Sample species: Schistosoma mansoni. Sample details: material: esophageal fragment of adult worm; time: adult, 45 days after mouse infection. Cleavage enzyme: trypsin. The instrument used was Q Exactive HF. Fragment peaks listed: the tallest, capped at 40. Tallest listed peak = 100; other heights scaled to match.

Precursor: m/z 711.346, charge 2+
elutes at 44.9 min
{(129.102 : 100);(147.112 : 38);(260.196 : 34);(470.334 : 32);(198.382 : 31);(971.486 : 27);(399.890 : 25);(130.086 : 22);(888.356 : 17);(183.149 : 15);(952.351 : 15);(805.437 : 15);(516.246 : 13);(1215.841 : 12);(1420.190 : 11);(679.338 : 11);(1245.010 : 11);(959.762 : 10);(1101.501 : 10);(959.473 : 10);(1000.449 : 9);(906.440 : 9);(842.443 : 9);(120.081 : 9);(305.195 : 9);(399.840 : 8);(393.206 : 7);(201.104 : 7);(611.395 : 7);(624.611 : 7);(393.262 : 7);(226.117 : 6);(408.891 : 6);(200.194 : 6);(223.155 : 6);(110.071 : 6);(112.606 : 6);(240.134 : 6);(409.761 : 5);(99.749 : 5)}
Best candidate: (pyro)-QFKEEC(cam)M(ox)PIIK (prob. 90%)
Chemical formula: C63H100N14O19S2; Monoisotopic mass: 1420.6731 Da; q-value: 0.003; Protein: UMP/CMP kinase (A0A5K4F8D5); Position in protein: 151-161; Protein's organism: Schistosoma mansoni; Residues the ladder does not order: Q1-E4, E5-M7, P8-I9
Assigned peaks: 120.08 is immonium F, 129.10 is y1-H2O, 130.09 is y1-NH3, 147.11 is y1, 260.20 is y2, 470.33 is y4, 516.25 is b4, 679.34 is p-CH4SO 2+, 842.44 is y7-CH4SO, 888.36 is b7-CH4SO, 906.44 is y7, 952.35 is b7, 971.49 is y8-CH4SO